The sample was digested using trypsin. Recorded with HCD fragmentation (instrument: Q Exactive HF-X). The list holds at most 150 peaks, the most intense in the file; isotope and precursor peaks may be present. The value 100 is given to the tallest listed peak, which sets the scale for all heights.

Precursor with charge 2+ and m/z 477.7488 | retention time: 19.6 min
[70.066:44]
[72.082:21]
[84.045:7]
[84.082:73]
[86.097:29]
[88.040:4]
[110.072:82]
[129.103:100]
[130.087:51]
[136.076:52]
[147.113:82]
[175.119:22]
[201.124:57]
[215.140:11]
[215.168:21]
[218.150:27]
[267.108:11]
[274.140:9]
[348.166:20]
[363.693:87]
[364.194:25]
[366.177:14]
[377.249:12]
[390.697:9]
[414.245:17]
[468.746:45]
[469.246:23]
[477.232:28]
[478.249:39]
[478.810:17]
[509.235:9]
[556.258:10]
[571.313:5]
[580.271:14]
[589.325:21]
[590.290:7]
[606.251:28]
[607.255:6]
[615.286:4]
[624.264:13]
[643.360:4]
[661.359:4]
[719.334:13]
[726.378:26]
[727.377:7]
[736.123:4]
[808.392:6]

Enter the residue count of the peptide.
It contains 8 residues.

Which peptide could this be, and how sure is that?
EVHEELAK
How sure: 99%

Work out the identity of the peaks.
147.113 y1+; 218.150 y2+; 589.325 y5+; 726.378 y6+; 363.693 y6++; 366.177 b3+; 624.264 b5+; 808.392 b7+; 129.103 y1-H2O+; 130.087 y1-NH3+; 571.313 y5-H2O+; 348.166 b3-H2O+; 606.251 b5-H2O+; 719.334 b6-H2O+; 201.124 a2+; 468.746 precursor-H2O++; 267.108 int(HE); 509.235 int(HEEL); 72.082 imm. V; 84.045 imm. E-H2O; 84.082 imm. K-NH3; 86.097 imm. L/I; 110.072 imm. H; 364.194 y6++ 13C; 469.246 precursor-H2O++ 13C; 607.255 b5-H2O+ 13C; 727.377 y6+ 13C

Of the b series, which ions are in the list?
b3, b5 and b7.

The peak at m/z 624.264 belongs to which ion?
The peak at m/z 624.264 belongs to b5+, i.e. the first 5 residues (EVHEE), charge 1+.

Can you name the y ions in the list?
y1, y2, y5 and y6.